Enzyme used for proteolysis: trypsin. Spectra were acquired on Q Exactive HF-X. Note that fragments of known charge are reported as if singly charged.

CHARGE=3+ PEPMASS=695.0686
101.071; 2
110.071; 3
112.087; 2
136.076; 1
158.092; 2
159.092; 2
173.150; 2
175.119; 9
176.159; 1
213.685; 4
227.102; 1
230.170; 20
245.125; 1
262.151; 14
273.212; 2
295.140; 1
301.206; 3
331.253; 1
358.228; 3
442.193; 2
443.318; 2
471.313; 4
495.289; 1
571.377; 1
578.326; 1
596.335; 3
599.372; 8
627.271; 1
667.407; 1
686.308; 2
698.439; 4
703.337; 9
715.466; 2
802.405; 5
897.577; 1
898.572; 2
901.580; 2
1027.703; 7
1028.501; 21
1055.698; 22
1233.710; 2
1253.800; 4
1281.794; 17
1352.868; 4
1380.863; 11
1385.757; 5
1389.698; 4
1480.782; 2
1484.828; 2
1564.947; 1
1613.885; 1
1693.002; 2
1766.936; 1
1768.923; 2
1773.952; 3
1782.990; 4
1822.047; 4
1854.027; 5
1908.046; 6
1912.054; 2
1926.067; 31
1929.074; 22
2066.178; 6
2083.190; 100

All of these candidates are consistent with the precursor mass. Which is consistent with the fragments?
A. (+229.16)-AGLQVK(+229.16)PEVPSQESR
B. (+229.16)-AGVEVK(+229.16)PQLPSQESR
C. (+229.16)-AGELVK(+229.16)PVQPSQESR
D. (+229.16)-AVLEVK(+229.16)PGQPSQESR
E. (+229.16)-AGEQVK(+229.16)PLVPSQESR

(+229.16)-AGLQVK(+229.16)PEVPSQESR, candidate A. Tally of matched b and y ions: 19 for A, 10 for B, 10 for C, 9 for D and 12 for E.

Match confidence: very strong, 99%
Fragment assignments:
175.12 → y1 +R
262.15 → y2 +S
703.34 → y6
802.41 → y7 +V
1028.50 → y9 +PE
1385.76 → y10 +K(+229.16)
1484.83 → y11 +V
1782.99 → y14 +GLQ
301.21 → b1 +(+229.16)-A
358.23 → b2 +G
471.31 → b3 +L
599.37 → b4 +Q
698.44 → b5 +V
1055.70 → b6 +K(+229.16)
1281.79 → b8 +PE
1380.86 → b9 +V
1564.95 → b11 +PS
1693.00 → b12 +Q
1822.05 → b13 +E
158.09 → y1-NH3
245.13 → y2-NH3
686.31 → y6-NH3
273.21 → a1
443.32 → a3
571.38 → a4
1027.70 → a6
1253.80 → a8
1352.87 → a9
2083.19 → parent
442.19 → internal PSQE
101.07 → Imm-Q
112.09 → Imm-R-NH3
230.17 → cleaved tag